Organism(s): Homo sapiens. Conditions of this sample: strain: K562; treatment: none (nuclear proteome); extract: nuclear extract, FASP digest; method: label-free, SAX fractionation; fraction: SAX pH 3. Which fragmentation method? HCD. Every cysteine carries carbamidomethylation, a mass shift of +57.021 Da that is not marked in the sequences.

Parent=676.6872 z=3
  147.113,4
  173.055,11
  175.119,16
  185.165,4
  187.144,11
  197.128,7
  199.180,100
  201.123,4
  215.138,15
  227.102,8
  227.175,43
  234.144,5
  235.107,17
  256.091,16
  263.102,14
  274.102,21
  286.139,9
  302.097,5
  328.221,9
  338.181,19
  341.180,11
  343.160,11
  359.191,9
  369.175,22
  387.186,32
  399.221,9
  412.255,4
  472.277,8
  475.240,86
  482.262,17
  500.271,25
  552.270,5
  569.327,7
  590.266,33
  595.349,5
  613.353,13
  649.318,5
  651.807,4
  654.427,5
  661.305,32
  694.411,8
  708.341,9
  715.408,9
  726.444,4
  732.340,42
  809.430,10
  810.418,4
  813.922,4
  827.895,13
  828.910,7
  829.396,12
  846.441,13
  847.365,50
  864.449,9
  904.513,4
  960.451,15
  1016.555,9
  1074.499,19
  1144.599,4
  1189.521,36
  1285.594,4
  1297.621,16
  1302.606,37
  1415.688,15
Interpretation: LLGDTIILDNLDAAN[Deamidated]HYR
ID confidence: confident
Elemental formula: C89H142N24O30
Theoretical neutral mass: 2027.0324 Da
Explained intensity: 75%
Backbone bonds with an ion: 15 of 17
From protein: Structural maintenance of chromosomes flexible hinge domain-containing protein 1 (SMCHD1, A6NHR9)
Peak assignments:
175.119 y1
338.181 y2
475.240 y3
590.266 y4
661.305 y5
732.340 y6
847.365 y7
960.451 y8
1074.499 y9
1189.521 y10
1302.606 y11
651.807 y11^2+
1415.688 y12
708.341 y12^2+
227.175 b2
399.221 b4
500.271 b5
613.353 b6
726.444 b7
482.262 b5-18
595.349 b6-18
199.180 a2
472.277 a5
173.055 internal GD
187.144 internal TI-28
197.128 internal TI-18
215.138 internal TI
256.091 internal GDT-18
274.102 internal GDT
286.139 internal LGD
328.221 internal TII
343.160 internal LDN
387.186 internal LGDT